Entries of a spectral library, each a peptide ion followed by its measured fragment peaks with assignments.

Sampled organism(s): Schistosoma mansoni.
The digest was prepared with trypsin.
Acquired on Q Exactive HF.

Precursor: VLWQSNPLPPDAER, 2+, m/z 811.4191
120.081 6
129.102 10
133.105 5
136.075 6
143.117 29
147.010 5
147.085 6
147.113 8
159.091 43 immonium W
175.119 13 y1
185.092 5
199.144 5
199.180 7
204.113 5
233.507 6
244.165 9
254.149 7
289.517 5
298.118 6
315.144 10 internal WQ
375.196 15 y3
379.237 6
393.589 7
393.622 14
434.833 6
529.587 6
536.282 9
570.254 9 y5-17
579.296 8
587.279 11 y5
654.102 8
684.331 75 y6
688.331 8
739.966 7
894.462 100 y8
906.429 26
1005.502 9
1008.506 15 y9
1044.622 10
1095.541 65 y10
1179.591 10
1352.645 90
1469.668 14
1574.335 37
1574.606 33
Match probability: 99%

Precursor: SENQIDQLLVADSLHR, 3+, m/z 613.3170
129.065 5
129.102 33
129.240 4
130.086 5
132.077 8
136.076 22
142.716 4
147.112 12
157.061 6
170.588 5
171.076 7
173.128 9
175.118 33 y1
183.149 6
184.108 5
185.823 6
188.174 5
189.087 41 a2
197.128 6
199.180 5
200.139 9
205.494 4
213.160 5 internal LV
217.082 23 b2
226.081 11 internal EN-18
226.894 4
228.134 7
242.149 8 internal QI
243.109 25 internal NQ
244.093 12 internal EN
244.128 5
257.161 5
270.124 10
285.156 5
288.134 7
298.118 11
303.363 11
308.158 10
325.186 10
356.192 8 internal NQI
357.176 19 internal QID
363.738 5
425.261 6 y3
481.197 6
512.293 39 y4
539.264 10
591.309 25
627.320 32 y5
666.321 12
698.357 91 y6
738.377 26
779.407 9 y7-18
797.425 100 y7
901.438 49
909.451 10
910.514 64 y8
928.434 7 b8
1023.601 14 y9
1186.874 6
1266.680 13 y11
1453.293 8
1752.468 6
1809.780 7
4719.978 26
Match probability: 99%